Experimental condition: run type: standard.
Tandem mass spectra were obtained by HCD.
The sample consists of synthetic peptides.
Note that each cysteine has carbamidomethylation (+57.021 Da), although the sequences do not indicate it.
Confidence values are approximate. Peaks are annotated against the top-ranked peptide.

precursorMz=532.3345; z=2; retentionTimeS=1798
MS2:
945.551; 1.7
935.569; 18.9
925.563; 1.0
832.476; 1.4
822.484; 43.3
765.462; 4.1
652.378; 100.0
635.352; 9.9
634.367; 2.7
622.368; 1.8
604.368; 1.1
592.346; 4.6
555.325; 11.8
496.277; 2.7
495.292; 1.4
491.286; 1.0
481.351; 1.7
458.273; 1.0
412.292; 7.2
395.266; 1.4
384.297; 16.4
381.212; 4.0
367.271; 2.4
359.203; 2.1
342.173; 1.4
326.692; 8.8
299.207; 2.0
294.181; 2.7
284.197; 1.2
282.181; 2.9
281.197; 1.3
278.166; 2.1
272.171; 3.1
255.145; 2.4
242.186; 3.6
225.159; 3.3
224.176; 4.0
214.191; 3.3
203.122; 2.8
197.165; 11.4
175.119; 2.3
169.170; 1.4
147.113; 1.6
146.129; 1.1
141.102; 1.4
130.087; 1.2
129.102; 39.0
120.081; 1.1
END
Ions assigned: 652.378: y(6) | 822.484: y(8) | 935.569: y(9) | 384.297: a(4) | 555.325: y(5) | 635.352: y(6)-NH3 | 326.692: y(6)++ | 412.292: b(4) | 765.462: y(7) | 381.212: internal PPVS | 224.176: b(2)-H2O | 242.186: b(2) | 214.191: a(2) | 225.159: b(2)-NH3 | 272.171: y(2) | 282.181: b(3)-NH3 | 294.181: internal PPV | 634.367: y(6)-H2O | 255.145: y(2)-NH3 | 175.119: y(1) | 278.166: y(5)++ | 359.203: y(3) | 299.207: b(3) | 342.173: y(3)-NH3 | 395.266: b(4)-NH3 | 281.197: b(3)-H2O | 284.197: internal LGL | 458.273: y(4)
Peptide call: KLGLPPVSPR, probability 99%
Mods: none | Monoisotopic mass: 1062.6550 Da | Explained intensity: 77% | Cleavages seen: 9 of 9 | Measured neutral mass: 1062.654 Da | Order taken from the database: none